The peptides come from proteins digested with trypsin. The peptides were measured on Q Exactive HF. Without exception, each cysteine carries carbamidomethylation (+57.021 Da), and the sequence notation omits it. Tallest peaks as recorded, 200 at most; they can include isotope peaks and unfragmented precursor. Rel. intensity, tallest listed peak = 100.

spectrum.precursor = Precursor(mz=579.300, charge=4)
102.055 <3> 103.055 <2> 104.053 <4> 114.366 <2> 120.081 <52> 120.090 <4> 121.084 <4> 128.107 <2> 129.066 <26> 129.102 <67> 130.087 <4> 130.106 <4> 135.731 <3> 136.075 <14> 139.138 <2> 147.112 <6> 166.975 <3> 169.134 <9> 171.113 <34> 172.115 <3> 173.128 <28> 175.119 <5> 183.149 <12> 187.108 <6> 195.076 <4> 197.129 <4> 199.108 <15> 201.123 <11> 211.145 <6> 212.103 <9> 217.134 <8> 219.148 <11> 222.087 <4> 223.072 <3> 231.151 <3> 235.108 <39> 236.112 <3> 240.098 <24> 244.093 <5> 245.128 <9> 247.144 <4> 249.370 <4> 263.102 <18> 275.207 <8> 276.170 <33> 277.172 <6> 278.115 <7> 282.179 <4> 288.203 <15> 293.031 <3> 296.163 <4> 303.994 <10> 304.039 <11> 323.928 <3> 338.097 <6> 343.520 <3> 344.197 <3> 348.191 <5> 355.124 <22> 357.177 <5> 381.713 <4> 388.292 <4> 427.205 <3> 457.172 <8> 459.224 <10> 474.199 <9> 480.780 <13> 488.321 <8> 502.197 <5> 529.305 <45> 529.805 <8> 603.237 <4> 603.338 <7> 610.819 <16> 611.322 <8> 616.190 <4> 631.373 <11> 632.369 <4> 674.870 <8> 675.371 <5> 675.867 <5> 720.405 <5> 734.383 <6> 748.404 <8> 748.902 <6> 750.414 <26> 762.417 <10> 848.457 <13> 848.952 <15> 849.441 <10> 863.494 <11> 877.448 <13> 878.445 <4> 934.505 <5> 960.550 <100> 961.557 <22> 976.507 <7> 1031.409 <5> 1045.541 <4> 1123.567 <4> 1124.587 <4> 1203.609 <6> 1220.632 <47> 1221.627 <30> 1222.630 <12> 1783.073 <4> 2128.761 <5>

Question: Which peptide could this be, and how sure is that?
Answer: EQDFVSIFKPFVDMNELKK
How sure: confident, 99%
Other candidates: n/a

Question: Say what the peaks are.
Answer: 147.11: y1; 275.21: y2; 388.29: y3; 631.37: y5; 762.42: y6; 381.71: y6^2; 877.45: y7; 976.51: y8; 1123.57: y9; 1220.63: y10; 610.82: y10^2; 674.87: y11^2; 748.40: y12^2; 848.46: y14^2; 129.10: y1-H2O; 130.09: y1-NH3; 1203.61: y10-NH3; 240.10: b2-H2O; 355.12: b3-H2O; 502.20: b4-H2O; 102.06: a1; 344.20: int PFV; 348.19: int SIF; 357.18: int NEL; 459.22: int PFVD; 104.05: imm(M); 120.08: imm(F); 121.08: imm(F) isotope; 130.11: y1-H2O isotope; 611.32: y10^2 isotope; 675.37: y11^2 isotope; 675.87: y11^2 2nd isotope; 748.90: y12^2 isotope; 848.95: y14^2 isotope; 878.45: y7 isotope; 1221.63: y10 isotope; 1222.63: y10 2nd isotope
Likely co-fragmented peptide: TPPIFDLLSR [z=2] - 175.12: y1; 199.11: b2; 488.32: y4; 750.41: y6; 863.49: y7; 960.55: y8